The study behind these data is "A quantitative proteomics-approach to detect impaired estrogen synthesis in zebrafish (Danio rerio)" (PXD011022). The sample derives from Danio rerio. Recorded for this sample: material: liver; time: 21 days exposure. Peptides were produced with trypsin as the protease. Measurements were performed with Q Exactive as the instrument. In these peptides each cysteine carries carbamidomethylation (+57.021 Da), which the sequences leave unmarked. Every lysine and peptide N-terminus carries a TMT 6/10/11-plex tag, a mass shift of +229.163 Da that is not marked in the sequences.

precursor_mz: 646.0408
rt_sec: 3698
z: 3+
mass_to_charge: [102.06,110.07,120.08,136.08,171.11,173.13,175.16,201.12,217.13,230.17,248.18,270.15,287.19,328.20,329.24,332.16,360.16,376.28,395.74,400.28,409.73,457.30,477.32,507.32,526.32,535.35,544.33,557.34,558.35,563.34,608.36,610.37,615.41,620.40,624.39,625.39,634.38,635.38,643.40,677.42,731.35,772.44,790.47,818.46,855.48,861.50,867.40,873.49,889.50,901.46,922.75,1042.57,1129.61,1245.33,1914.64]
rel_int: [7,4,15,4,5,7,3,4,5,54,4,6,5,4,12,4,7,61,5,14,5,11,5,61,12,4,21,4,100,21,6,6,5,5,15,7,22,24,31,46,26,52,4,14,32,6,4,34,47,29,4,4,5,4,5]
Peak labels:
ion	m/z
y1	376.28
y2	507.32
whole tag	230.17
b5	772.44
y4	677.42
b6	873.49
b6-H2O	855.48
b4	643.40
b3	544.33
b1	329.24
b3-H2O	526.32
b2	457.30
b4-H2O	625.39
E immonium	102.06
int. TV-CO	173.13
y3	620.40
a4	615.41
int. LG	171.11
int. TV	201.12
What it could be:
1. VQSVETVSSLGIMK (0.99)
Molecular formula: C79[13C]8H152N18[15N]2O26S | Calculated monoisotopic mass: 1935.1116 Da | Matched intensity: 51% | Bonds covered: 10 of 13 | Observed mass: 1935.101 Da